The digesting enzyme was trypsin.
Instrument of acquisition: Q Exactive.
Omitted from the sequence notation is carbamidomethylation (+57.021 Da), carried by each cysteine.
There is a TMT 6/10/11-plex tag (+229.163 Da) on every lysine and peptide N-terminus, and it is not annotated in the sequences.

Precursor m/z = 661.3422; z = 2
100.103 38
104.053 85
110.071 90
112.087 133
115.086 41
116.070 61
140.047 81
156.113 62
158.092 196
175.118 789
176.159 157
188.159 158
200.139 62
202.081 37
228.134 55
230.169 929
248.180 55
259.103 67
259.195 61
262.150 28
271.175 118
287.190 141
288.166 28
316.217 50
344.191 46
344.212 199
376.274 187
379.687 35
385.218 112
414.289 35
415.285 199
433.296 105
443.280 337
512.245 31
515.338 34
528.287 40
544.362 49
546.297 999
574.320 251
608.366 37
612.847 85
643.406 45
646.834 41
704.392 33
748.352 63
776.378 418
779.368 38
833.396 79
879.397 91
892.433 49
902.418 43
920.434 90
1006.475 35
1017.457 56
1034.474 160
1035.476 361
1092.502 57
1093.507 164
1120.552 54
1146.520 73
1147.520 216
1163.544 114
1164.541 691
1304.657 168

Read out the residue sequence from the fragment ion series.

The precursor has m/z 661.3422 and charge 2+, which gives a neutral mass of 1320.670 Da.

y-ion series, C-terminus onward, starting at 19.018 (water plus a proton):
y1 175.118: +156.100 = R
y? 546.297: +371.179 = an unassigned stretch
y? 748.352: +202.055 = a mass that would fit D + S
y? 879.397: +131.045 = M
y? 1035.476: +156.079 = a mass that would fit G + V
Beyond the last y ion, up to the whole peptide (MH+): 286.20 = G with the terminal +229.16

b ladder, starting at 1.007 for a proton, read from the N-terminus:
b1 287.190: +286.183 = G with the terminal +229.16
b2 344.212: +57.022 = G
b3 443.280: +99.068 = V
b4 574.320: +131.040 = M
b6 776.378: +202.058 = a mass that would fit A + M, or D + S
b7 833.396: +57.018 = G
b8 920.434: +87.038 = S
b9 1034.474: +114.040 = N
Last b -> MH+ - H2O (whole peptide): 269.19 = a mass that would fit L/I + R

b 1034.474 plus y 175.118 differs from the neutral mass plus two protons by 113.09 = L/I

Result: GGVM(202.058 Da)GSNLR, incomplete where a mass is shown. L is written for L/I.

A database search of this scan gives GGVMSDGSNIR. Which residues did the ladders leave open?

SD weighs 202.059, for the gap of 202.058.
The whole peptide comes to 1320.666 Da, against 1320.670 measured.

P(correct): 0.99
What each peak is: {"imm(M)": 104.053, "imm(R-NH3)": 112.087, "y1-NH3": 158.092, "y1": 175.118, "internal NI-CO": 200.139, "internal SN": 202.081, "internal NI": 228.134, "whole tag": 230.169, "internal GSN": 259.103, "a1": 259.195, "y2-NH3": 271.175, "b1": 287.190, "a2": 316.217, "b2": 344.212, "y3-NH3": 385.218, "a3": 415.285, "b3": 443.280, "y5-H2O": 528.287, "y5": 546.297, "b4": 574.320, "y7": 748.352, "b6": 776.378, "b7": 833.396, "y8": 879.397, "a8": 892.433, "b8-H2O": 902.418, "b8": 920.434, "a9": 1006.475, "b9": 1034.474, "y10": 1035.476}